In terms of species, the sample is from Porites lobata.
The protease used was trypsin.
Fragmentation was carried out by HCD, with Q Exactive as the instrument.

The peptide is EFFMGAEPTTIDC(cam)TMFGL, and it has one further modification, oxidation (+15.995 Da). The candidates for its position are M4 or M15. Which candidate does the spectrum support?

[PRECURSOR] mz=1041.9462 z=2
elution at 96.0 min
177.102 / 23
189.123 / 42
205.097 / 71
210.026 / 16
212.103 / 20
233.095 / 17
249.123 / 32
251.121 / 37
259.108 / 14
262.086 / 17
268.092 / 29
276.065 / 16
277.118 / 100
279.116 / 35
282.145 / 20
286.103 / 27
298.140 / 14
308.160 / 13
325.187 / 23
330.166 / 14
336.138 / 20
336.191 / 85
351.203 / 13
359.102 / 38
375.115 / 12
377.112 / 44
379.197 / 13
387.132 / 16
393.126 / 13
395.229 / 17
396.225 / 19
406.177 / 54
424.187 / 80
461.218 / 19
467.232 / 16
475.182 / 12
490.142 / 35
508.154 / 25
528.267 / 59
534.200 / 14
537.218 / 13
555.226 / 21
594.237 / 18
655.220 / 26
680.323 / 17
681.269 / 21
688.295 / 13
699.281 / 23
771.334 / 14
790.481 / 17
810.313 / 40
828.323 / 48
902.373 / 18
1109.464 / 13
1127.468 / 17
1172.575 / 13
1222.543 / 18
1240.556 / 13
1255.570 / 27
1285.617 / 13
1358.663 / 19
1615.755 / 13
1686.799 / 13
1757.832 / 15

The residue carrying it is M4: EFFM(ox)GAEPTTIDC(cam)TMFGL. The evidence from b6 at 699.281, b7 at 828.323 and y11 at 1255.570 fits M4 and not M15.

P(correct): 99%
What each peak is:
| m/z | ion |
|---|---|
| 189.123 | y2 |
| 249.123 | a2 |
| 259.108 | b2-H2O |
| 277.118 | b2 |
| 298.140 | int AEP |
| 330.166 | int TID |
| 336.138 | int MFG |
| 336.191 | y3 |
| 359.102 | int DC(cam)T-H2O |
| 375.115 | int C(cam)TM-H2O |
| 377.112 | int DC(cam)T |
| 393.126 | int C(cam)TM |
| 406.177 | b3-H2O |
| 424.187 | b3 |
| 467.232 | y4 |
| 508.154 | int DC(cam)TM |
| 528.267 | int PTTID |
| 681.269 | b6-H2O |
| 688.295 | int PTTIDC(cam) |
| 699.281 | b6 |
| 810.313 | b7-H2O |
| 828.323 | b7 |
| 1109.464 | b10-H2O |
| 1127.468 | b10 |
| 1222.543 | b11-H2O |
| 1240.556 | b11 |
| 1255.570 | y11 |